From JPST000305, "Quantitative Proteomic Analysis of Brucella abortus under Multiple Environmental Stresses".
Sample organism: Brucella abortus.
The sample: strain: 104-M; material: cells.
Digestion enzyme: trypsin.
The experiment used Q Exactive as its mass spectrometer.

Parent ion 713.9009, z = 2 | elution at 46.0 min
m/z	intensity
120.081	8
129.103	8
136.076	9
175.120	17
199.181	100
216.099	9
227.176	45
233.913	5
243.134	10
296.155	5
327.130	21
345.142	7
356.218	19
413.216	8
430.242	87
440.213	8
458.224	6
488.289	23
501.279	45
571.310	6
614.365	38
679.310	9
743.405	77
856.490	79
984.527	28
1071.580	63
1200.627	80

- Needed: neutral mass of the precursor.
  In daltons, 1425.787, from (m/z − 1.00728) × 2.

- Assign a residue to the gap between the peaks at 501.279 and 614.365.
  A gap of 113.086 fits leucine or isoleucine (L/I), residue mass 113.084.

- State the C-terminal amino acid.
  It is arginine (R).

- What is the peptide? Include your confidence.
  * LIESQIELAPGTR, probability 0.99

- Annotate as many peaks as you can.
  y(1) at 175.12 | y(4) at 430.24 | y(5) at 501.28 | y(6) at 614.37 | y(7) at 743.41 | y(8) at 856.49 | y(10) at 1071.58 | y(11) at 1200.63 | b(2) at 227.18 | b(3) at 356.22 | b(5) at 571.31 | y(4)-NH3 at 413.22 | a(2) at 199.18 | internal-SQ at 216.10 | internal-IE at 243.13 | internal-ESQ-H2O at 327.13 | internal-ESQ at 345.14 | internal-IESQ at 458.22

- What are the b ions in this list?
  b2, b3 and b5.

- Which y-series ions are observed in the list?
  y1, y4, y5, y6, y7, y8, y10 and y11.